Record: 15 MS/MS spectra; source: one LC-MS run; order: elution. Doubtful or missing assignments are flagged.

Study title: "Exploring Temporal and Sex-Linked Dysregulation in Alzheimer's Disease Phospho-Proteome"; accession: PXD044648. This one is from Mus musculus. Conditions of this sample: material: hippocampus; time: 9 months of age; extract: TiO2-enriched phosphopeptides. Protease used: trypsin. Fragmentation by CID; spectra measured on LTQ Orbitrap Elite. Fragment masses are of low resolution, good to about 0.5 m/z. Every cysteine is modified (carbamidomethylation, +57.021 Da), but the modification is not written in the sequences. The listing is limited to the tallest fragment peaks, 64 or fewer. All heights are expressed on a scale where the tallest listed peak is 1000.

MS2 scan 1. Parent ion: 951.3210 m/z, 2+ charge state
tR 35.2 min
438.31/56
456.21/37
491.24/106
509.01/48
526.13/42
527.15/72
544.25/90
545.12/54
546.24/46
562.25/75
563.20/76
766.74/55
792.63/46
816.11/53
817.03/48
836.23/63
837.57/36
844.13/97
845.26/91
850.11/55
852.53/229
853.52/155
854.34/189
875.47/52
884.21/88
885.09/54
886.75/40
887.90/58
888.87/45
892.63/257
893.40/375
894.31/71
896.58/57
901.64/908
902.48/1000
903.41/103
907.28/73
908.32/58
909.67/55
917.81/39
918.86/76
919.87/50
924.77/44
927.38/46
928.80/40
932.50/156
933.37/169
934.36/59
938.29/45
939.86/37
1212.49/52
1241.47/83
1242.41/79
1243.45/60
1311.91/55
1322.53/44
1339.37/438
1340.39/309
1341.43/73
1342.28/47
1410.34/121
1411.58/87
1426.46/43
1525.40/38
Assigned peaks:
b5: 491.24
b6-H2O or y9-H3PO4++: 544.25
b6: 562.25
parent-H3PO4++: 901.64
y16++: 907.28
y7: 927.38
y11-H3PO4: 1241.47
y11-NH3: 1322.53
y11: 1339.37
y11 13C: 1340.39
y12: 1410.34
b14-H3PO4: 1426.46
y13: 1525.40
First choice: SNSSDAPGEES(+79.97)SS(+79.97)ETEK with an M+1 precursor - 0.40 or SNSSDAPGEES(+79.97)S(+79.97)SETEK with an M+1 precursor - 0.20 or SNSSDAPGEES(+79.97)SSET(+79.97)EK with an M+1 precursor - 0.15 or SNSSDAPGEESS(+79.97)S(+79.97)ETEK with an M+1 precursor - 0.10 or other - 0.15
Localization is not certain.

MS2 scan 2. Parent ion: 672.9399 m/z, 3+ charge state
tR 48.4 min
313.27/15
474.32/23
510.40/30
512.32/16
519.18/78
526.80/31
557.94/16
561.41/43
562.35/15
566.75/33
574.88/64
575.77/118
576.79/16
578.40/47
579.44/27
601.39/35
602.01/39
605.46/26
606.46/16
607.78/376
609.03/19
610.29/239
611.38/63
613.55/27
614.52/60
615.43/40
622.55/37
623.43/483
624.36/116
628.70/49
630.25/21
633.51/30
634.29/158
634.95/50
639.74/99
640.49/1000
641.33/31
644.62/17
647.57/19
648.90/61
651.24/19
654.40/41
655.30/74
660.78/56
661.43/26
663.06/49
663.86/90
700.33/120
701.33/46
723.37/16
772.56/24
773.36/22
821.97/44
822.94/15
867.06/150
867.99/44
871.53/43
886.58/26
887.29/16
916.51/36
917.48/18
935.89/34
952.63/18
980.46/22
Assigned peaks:
y4: 474.32
b8++: 519.18
b9-H3PO4++: 526.80
b9++: 575.77
b10-H3PO4++: 610.29
y11-H3PO4++: 633.51
parent-H3PO4+++: 640.49
b5: 654.40
y6: 700.33
y6 13C: 701.33
b14++: 871.53
y15-H3PO4++: 916.51
b15++: 935.89
y8: 980.46
First choice: SS(+79.97)RRSSS(+79.97)ELS(+79.97)PEVVEK - 0.25 or SSRRS(+79.97)SS(+79.97)ELS(+79.97)PEVVEK - 0.15 or SSRRSS(+79.97)S(+79.97)ELS(+79.97)PEVVEK - 0.10 or S(+79.97)SRRSSS(+79.97)ELS(+79.97)PEVVEK - 0.10 or other - 0.40
Localization is not certain.

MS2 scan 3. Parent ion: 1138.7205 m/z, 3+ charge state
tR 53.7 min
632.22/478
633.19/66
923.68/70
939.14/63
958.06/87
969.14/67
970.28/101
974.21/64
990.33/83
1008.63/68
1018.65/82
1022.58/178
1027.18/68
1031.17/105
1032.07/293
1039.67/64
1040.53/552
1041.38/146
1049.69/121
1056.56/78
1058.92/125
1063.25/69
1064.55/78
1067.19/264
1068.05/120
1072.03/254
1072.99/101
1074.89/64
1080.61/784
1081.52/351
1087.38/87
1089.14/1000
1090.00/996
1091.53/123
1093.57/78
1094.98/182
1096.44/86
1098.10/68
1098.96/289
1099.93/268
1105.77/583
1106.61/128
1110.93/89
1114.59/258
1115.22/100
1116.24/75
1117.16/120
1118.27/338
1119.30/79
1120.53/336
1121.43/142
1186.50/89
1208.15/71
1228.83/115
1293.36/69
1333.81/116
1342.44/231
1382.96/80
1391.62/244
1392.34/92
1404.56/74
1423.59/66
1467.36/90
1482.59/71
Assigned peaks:
y6: 632.22
y6 13C: 633.19
b17-H3PO4++: 970.28
y10: 990.33
y18++: 1049.69
b10: 1087.38
b19-H3PO4++: 1098.96
parent-H3PO4+++: 1105.77
y19++: 1114.59
b11: 1186.50
y21++: 1228.83
b24-H3PO4++: 1342.44
b24++: 1391.62
y25++: 1423.59
y26++: 1467.36
b13: 1482.59
First choice: AMDYSSSSEEVES(+79.97)S(+79.97)EEEEEEGDGEPSEGSR with an M+1 precursor - 0.65 or other - 0.35

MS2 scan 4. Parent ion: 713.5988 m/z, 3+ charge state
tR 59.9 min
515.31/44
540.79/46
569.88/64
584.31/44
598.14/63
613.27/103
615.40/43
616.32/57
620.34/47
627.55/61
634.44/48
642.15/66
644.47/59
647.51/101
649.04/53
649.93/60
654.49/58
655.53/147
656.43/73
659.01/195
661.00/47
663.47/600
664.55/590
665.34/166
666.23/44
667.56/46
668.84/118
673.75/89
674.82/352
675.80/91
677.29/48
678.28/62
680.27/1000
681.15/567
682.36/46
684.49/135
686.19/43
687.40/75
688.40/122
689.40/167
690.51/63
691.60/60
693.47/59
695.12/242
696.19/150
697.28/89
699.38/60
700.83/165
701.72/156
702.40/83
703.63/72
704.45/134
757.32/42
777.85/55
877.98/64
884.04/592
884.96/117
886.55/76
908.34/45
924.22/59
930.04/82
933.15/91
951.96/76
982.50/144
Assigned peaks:
y4: 515.31
y5: 644.47
parent-H3PO4+++: 680.27
b16-H3PO4++: 884.04
y7: 908.34
b17++: 982.50
First choice: ESDS(+79.97)AEGDETES(+79.97)PEQLVR with an M+1 precursor - 0.15 or ES(+79.97)DSAEGDETES(+79.97)PEQLVR with an M+1 precursor - 0.10 or other - 0.75
Localization is not certain.

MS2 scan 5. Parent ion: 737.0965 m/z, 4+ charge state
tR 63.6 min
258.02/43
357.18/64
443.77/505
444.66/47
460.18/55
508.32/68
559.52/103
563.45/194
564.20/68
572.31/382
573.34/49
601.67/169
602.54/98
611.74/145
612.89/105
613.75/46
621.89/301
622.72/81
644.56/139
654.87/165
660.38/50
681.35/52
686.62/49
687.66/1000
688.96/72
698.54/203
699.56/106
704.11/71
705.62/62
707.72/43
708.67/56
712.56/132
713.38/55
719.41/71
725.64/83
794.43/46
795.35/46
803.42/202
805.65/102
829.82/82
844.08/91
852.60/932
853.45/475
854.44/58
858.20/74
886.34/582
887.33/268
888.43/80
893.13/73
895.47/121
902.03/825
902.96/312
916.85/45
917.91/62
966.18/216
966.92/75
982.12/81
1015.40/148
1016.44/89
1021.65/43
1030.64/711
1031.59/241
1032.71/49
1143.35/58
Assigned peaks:
b2: 258.02
y8++: 443.77
y4: 460.18
y9++: 508.32
y10++: 572.31
y11++: 621.89
b12-H3PO4++: 654.87
y6: 660.38
b13-H3PO4++: 698.54
parent-H3PO4++++: 712.56
b15-H3PO4++: 803.42
b15++: 852.60
y8: 886.34
y8 13C: 887.33
b16++: 902.03
b17-H3PO4++: 916.85
b17++: 966.18
y9: 1015.40
y9 13C: 1016.44
b18++: 1030.64
First choice: PCLQT(+79.97)PVTSERGSPIVQEPEEASEPK - 0.65 or PCLQTPVTSERGS(+79.97)PIVQEPEEASEPK - 0.10 or PCLQTPVT(+79.97)SERGSPIVQEPEEASEPK - 0.05 or other - 0.20
Localization is not certain.

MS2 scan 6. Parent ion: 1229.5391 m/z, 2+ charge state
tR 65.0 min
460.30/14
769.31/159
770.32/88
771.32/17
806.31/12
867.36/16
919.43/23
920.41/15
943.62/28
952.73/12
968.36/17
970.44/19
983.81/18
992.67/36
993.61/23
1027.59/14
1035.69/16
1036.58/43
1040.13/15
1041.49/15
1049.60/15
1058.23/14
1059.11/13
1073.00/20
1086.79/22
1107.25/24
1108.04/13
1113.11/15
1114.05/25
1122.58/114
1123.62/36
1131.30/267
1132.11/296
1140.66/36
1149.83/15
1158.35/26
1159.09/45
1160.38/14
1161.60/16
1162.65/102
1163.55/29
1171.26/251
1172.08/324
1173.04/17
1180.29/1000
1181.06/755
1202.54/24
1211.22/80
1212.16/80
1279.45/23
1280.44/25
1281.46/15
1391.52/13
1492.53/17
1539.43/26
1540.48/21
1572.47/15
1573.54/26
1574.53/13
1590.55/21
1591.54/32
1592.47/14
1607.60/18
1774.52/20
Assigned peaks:
y7: 769.31
y7 13C: 770.32
y17-H3PO4++: 943.62
y17++: 992.67
y20-H3PO4++: 1073.00
y19++: 1086.79
y21-H2O++: 1162.65
y21++: 1171.26
parent-H3PO4++: 1180.29
y11: 1279.45
b15-H3PO4: 1590.55
First choice: DVATSPIS(+79.97)PTENNTT(+79.97)PPDALTR with an M+1 precursor - 0.25 or DVATS(+79.97)PISPTENNTT(+79.97)PPDALTR with an M+1 precursor - 0.25 or DVATSPISPT(+79.97)ENNTT(+79.97)PPDALTR with an M+1 precursor - 0.05 or DVATSPIS(+79.97)PTENNT(+79.97)TPPDALTR with an M+1 precursor - 0.05 or other - 0.40
Localization is not certain.

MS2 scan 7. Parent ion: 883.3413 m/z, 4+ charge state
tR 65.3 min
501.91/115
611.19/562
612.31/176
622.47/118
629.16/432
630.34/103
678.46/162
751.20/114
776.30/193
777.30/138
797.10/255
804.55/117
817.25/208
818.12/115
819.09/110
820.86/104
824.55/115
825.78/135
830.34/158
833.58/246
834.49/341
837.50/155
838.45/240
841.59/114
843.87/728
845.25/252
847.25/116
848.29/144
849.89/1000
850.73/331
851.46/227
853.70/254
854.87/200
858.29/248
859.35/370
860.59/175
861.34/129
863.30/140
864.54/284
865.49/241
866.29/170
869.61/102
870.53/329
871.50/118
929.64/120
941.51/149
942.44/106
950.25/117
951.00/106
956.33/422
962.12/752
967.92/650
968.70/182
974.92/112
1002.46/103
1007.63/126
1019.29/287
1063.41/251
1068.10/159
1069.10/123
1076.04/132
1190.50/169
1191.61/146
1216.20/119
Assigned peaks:
b8-H2O: 611.19
b8-H2O 13C: 612.31
b8: 629.16
b8 13C: 630.34
y6: 776.30
b17++: 848.29
y16++: 974.92
y8: 1019.29
y18++: 1076.04
First choice: GASAATGIPLES(+79.97)DEDSNDNDNDLENENCMHTN with an M+1 precursor - 0.70 or GASAATGIPLESDEDS(+79.97)NDNDNDLENENCMHTN with an M+1 precursor - 0.15 or other - 0.15
Localization is not certain.

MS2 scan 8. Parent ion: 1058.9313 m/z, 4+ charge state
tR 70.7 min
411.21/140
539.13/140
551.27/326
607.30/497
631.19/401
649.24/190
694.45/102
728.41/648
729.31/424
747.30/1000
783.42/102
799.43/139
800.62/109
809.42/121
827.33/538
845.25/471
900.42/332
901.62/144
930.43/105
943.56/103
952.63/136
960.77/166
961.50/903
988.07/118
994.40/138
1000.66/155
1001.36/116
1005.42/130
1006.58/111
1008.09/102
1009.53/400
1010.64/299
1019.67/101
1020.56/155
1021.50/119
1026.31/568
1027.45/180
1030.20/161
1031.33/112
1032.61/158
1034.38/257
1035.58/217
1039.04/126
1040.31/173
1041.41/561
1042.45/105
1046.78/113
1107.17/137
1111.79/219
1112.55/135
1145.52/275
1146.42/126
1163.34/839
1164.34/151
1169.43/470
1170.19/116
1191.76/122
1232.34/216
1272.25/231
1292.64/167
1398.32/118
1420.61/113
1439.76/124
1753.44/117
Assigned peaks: nothing assigned
First choice: no confident match

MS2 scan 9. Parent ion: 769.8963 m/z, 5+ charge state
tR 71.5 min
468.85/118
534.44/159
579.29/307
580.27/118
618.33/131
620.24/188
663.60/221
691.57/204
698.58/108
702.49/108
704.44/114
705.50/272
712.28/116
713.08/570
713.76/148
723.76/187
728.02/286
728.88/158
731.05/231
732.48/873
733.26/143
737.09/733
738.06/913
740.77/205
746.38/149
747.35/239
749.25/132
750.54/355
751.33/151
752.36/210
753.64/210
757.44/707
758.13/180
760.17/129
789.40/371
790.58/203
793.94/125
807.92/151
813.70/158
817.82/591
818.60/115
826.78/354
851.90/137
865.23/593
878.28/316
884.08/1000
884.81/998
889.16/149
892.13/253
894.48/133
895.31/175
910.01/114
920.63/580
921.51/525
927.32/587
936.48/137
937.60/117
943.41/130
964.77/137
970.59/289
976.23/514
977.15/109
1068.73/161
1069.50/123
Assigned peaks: nothing assigned
First choice: no peptide assigned

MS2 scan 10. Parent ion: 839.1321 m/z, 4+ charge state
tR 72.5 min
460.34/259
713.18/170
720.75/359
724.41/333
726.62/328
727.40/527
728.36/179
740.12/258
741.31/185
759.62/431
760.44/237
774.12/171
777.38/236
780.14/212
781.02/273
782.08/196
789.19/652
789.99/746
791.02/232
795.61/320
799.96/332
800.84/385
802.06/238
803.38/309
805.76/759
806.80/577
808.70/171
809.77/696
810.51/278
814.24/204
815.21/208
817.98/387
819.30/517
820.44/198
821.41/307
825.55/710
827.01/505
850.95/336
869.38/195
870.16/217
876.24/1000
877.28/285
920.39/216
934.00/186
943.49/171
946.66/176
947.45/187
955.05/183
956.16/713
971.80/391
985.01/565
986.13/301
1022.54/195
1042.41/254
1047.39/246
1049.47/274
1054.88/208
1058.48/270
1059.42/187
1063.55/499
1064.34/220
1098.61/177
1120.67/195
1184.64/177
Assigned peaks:
y6: 727.40
y6 13C: 728.36
b8: 789.19
b15++: 815.21
y15++: 827.01
b16++: 850.95
b9: 876.24
b9 13C: 877.28
y8: 943.49
b18++: 956.16
b21-H3PO4++: 1049.47
b20++: 1054.88
y9: 1058.48
y9 13C: 1059.42
b21++: 1098.61
First choice: LDGETASDSES(+79.97)RAETAPLPTSVDDTPEVLNR with an M+1 precursor - 0.35 or LDGETASDS(+79.97)ESRAETAPLPTSVDDTPEVLNR with an M+1 precursor - 0.20 or LDGETAS(+79.97)DSESRAETAPLPTSVDDTPEVLNR with an M+1 precursor - 0.15 or LDGET(+79.97)ASDSESRAETAPLPTSVDDTPEVLNR with an M+1 precursor - 0.10 or other - 0.20
Localization is not certain.

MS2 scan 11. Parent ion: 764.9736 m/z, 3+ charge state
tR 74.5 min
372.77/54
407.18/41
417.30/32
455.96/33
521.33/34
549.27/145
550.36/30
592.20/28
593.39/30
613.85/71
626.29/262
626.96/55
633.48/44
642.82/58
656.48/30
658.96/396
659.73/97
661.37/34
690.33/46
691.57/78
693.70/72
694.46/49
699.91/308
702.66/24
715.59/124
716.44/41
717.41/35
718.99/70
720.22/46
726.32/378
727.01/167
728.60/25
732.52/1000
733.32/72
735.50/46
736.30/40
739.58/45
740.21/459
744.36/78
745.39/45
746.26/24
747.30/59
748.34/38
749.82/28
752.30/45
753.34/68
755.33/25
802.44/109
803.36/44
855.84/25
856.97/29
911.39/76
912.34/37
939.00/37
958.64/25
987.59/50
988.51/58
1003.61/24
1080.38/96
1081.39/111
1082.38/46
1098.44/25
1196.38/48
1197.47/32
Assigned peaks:
y3: 417.30
y9++ or a5: 549.27
y10++: 613.85
b12-H3PO4++: 642.82
b6: 690.33
y12++: 718.99
b13-H3PO4++: 726.32
parent-H3PO4+++: 732.52
y6: 744.36
y6 13C: 745.39
y13-H3PO4++: 753.34
y13++: 802.44
y7: 911.39
y7 13C: 912.34
y9-NH3: 1080.38
b10-H3PO4: 1098.44
b10: 1196.38
b10 13C: 1197.47
First choice: T(+79.97)PPSNLS(+79.97)PIEDAS(+79.97)PTEELR - 0.60 or TPPS(+79.97)NLS(+79.97)PIEDAS(+79.97)PTEELR - 0.25 or other - 0.15
Localization is not certain.

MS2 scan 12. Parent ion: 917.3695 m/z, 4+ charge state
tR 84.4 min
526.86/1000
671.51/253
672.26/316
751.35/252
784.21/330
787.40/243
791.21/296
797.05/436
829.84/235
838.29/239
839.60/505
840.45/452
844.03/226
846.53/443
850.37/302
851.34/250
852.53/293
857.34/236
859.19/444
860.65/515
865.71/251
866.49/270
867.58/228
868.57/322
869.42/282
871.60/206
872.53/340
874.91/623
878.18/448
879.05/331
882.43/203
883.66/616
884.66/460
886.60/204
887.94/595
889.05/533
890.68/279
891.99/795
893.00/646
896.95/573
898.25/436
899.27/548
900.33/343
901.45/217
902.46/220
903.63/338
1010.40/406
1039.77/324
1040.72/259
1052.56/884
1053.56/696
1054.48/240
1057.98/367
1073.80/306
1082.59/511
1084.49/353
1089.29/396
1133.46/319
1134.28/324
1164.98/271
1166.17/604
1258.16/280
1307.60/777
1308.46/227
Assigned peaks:
b7: 787.40
b16-H3PO4++: 852.53
y10: 1052.56
y10 13C: 1053.56
b21++: 1164.98
b22++: 1258.16
b23++: 1307.60
First choice: TDPACLETGQDS(+79.97)EDDSGEPEDWVPDPVDADPVK with an M+1 precursor - 0.30 or TDPACLET(+79.97)GQDSEDDSGEPEDWVPDPVDADPVK with an M+1 precursor - 0.10 or TDPACLETGQDSEDDS(+79.97)GEPEDWVPDPVDADPVK with an M+1 precursor - 0.10 or T(+79.97)DPACLETGQDSEDDSGEPEDWVPDPVDADPVK with an M+1 precursor - 0.05 or other - 0.45
Localization is not certain.

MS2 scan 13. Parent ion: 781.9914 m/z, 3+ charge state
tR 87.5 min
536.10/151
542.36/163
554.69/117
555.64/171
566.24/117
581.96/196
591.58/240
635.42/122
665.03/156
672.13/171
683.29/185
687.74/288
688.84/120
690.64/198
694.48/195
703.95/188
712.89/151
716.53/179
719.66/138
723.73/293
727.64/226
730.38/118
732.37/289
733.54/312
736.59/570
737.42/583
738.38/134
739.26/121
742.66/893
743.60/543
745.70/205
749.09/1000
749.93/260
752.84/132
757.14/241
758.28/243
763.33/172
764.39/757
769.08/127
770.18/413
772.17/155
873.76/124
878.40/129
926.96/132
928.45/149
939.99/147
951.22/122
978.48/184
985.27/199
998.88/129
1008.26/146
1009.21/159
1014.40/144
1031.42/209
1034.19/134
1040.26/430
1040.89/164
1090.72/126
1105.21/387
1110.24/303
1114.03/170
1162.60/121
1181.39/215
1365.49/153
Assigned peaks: nothing assigned
First choice: unassigned

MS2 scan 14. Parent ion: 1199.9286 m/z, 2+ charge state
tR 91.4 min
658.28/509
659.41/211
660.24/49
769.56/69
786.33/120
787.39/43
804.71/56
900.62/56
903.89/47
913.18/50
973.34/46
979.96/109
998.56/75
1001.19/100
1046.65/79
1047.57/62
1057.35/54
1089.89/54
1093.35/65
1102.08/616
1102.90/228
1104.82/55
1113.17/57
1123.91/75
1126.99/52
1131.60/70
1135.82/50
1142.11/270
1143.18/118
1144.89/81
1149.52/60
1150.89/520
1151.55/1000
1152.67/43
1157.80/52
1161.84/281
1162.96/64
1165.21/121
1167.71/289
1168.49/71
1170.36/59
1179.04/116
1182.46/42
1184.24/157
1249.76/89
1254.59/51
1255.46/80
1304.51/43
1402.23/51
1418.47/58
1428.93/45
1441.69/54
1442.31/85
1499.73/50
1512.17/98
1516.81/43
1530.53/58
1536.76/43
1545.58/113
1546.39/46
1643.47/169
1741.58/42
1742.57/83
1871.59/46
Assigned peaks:
y5: 658.28
y5 13C: 659.41
b6-H3PO4: 660.24
y6: 786.33
y6 13C: 787.39
a7: 973.34
b7: 1001.19
y8: 1046.65
y8 13C: 1047.57
parent-H3PO4++: 1150.89
b10-H3PO4: 1255.46
b11-H3PO4: 1402.23
b13-H3PO4: 1643.47
b13: 1741.58
First choice: LSDCS(+79.97)DY(+79.97)S(+79.97)GQFLQPEAWR - 0.25 or LS(+79.97)DCSDY(+79.97)S(+79.97)GQFLQPEAWR - 0.25 or LS(+79.97)DCS(+79.97)DYS(+79.97)GQFLQPEAWR - 0.20 or other - 0.30
Localization is not certain.

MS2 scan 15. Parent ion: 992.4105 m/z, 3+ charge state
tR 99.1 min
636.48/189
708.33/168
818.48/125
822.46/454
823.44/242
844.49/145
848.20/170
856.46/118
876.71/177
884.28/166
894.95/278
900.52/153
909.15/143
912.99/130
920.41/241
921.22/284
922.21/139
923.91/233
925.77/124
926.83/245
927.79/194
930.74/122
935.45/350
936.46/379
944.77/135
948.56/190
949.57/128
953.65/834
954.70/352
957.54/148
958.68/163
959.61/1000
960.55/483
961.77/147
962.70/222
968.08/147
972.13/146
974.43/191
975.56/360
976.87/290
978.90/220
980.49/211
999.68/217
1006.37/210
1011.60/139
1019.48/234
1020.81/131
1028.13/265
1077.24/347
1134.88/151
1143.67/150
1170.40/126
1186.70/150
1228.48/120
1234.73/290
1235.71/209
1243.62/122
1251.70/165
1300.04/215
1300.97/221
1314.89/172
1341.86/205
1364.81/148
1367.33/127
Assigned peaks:
y5: 636.48
y7: 822.46
y7 13C: 823.44
b17-H3PO4++: 900.52
y8: 935.45
y17++: 957.54
parent-H3PO4+++: 959.61
b9: 974.43
y9: 1006.37
b20-H3PO4++: 1028.13
b20++ or y10: 1077.24
b11: 1228.48
b23++: 1234.73
b24++: 1300.04
First choice: SEPSS(+79.97)PDHGSS(+79.97)AIEQDLAALDAEMTQK with an M+1 precursor - 0.20 or SEPSS(+79.97)PDHGS(+79.97)SAIEQDLAALDAEMTQK with an M+1 precursor - 0.15 or S(+79.97)EPSS(+79.97)PDHGSSAIEQDLAALDAEMTQK with an M+1 precursor - 0.10 or SEPS(+79.97)S(+79.97)PDHGSSAIEQDLAALDAEMTQK with an M+1 precursor - 0.10 or other - 0.45
Localization is not certain.